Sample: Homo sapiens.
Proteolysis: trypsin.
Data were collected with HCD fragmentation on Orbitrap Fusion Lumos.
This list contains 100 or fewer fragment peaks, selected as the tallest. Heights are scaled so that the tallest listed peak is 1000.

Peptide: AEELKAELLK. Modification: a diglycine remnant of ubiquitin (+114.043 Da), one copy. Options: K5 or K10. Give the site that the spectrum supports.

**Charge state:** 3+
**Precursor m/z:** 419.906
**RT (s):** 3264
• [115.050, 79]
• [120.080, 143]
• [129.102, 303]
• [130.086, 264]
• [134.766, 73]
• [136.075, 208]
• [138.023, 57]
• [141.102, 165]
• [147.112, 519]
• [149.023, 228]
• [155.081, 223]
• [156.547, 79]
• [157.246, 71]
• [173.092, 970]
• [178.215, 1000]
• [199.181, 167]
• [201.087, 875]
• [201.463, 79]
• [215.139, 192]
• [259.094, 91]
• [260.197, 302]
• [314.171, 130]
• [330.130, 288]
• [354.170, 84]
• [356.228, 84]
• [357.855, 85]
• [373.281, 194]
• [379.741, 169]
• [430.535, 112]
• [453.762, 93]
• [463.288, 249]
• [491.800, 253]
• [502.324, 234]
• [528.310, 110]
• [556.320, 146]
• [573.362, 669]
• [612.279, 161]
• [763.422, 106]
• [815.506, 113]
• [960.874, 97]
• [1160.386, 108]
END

Modification site K5, peptide AEELK[GG]AELLK. Supporting ion data: y1 at 147.112, y2 at 260.197 and y5 at 573.362. Fit: K5, not K10.

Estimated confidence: confident
Identified fragments:
y1-H2O: 129.102
y1-NH3: 130.086
y1: 147.112
a2: 173.092
b2: 201.087
int(EE): 259.094
y2: 260.197
int(AEL): 314.171
b3: 330.130
int(LK[GG]): 356.228
y3: 373.281
y4: 502.324
y5: 573.362
y6: 815.506